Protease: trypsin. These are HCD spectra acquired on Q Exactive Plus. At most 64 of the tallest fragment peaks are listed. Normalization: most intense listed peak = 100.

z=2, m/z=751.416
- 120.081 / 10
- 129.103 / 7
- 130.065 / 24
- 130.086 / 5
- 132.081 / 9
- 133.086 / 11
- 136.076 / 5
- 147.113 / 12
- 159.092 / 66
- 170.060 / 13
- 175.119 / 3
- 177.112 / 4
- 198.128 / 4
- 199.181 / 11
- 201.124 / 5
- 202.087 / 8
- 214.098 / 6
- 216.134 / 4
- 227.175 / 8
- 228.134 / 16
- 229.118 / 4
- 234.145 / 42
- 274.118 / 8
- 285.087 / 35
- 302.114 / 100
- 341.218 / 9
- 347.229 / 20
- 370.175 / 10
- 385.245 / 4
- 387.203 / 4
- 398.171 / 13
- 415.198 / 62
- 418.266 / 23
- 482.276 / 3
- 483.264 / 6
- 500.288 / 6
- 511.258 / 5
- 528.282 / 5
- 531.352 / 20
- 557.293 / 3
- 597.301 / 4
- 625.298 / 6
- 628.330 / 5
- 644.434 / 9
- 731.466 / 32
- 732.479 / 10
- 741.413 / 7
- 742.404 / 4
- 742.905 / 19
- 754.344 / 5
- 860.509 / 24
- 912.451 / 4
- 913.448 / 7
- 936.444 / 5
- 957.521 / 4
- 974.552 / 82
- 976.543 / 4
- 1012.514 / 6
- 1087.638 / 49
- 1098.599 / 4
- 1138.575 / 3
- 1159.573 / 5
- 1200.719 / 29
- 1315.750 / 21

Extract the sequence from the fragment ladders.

From precursor m/z 751.416 and charge 2+, the neutral mass comes to 1500.817 Da.

The y series goes from the C-terminus, and its starting value is water plus a proton (19.018):
y1 147.113: +128.095 = K
y2 234.145: +87.032 = S
y3 347.229: +113.084 = L/I
y4 418.266: +71.037 = A
y5 531.352: +113.086 = L/I
y6 644.434: +113.082 = L/I
y7 731.466: +87.032 = S
y8 860.509: +129.043 = E
y9 974.552: +114.043 = N
y10 1087.638: +113.086 = L/I
y11 1200.719: +113.081 = L/I
y12 1315.750: +115.031 = D
Remainder from the last y ion to MH+: 186.07 = W

b-ion ladder, read starting at the N-terminus, from a single proton (1.007):
b2 302.114: +301.107 = a gap (could be D + W, in either order)
b3 415.198: +113.084 = L/I
b4 528.282: +113.084 = L/I

Spectrum assigned to WDLLNESILALSK (calc. 1500.819 Da). The ladders do not distinguish L from I.

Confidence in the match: 0.99
Peak assignments:
mz,ion
129.103,y1-H2O
130.086,y1-NH3
147.113,y1
159.092,Imm-W
199.181,int LL-CO
201.124,int SI
216.134,y2-H2O
227.175,int LL
228.134,int LN
229.118,int DL
234.145,y2
274.118,a2
302.114,b2
341.218,int LLN
347.229,y3
385.245,int SILA
387.203,a3
415.198,b3
418.266,y4
500.288,a4
528.282,b4
531.352,y5
625.298,b5-NH3
644.434,y6
731.466,y7
742.905,p-NH3^2
754.344,b6-NH3
860.509,y8
957.521,y9-NH3
974.552,y9
1087.638,y10
1138.575,b10-NH3
1200.719,y11
1315.750,y12